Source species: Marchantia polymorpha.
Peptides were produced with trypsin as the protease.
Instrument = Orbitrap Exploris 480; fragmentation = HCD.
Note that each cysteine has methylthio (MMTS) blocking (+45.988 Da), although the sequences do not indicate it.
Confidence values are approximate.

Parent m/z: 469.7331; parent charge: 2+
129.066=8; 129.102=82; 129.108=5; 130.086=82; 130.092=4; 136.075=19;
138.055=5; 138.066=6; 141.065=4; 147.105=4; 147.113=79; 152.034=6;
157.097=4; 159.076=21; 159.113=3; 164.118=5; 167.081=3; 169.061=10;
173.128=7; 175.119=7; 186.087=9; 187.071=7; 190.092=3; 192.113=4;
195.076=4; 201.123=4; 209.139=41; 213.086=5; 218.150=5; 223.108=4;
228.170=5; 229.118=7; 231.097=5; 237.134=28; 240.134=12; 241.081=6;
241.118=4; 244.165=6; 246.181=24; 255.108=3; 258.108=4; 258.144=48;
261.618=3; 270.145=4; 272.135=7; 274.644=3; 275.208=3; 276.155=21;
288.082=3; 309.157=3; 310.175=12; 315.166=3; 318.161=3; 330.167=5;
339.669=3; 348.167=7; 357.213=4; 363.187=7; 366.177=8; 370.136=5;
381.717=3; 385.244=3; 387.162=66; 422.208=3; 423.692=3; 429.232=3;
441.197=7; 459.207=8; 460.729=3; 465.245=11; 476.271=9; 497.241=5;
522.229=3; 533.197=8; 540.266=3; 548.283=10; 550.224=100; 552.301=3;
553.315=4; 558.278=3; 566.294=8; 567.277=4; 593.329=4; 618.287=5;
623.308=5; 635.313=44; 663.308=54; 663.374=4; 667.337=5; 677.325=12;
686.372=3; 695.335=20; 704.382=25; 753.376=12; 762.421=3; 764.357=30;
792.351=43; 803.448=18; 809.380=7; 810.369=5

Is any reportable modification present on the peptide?
No, there is none to report.

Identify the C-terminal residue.
The residue is lysine (K).

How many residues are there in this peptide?
Residue count: 7.

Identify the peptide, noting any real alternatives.
- RDDYIEK (almost certain)

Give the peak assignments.
129.10,y1-H2O
130.09,y1-NH3
136.08,imm(Y)
147.11,y1
255.11,b2-NH3
258.14,y2-H2O
272.14,b2
276.16,y2
370.14,b3-NH3
387.16,b3
460.73,precursor-H2O 2+
522.23,a4
533.20,b4-NH3
550.22,b4
552.30,y4
635.31,a5
663.31,b5
764.36,a6
792.35,b6

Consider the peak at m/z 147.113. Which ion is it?
The peak at m/z 147.113 is the ion y1, which here means the last residue (K), charge 1+.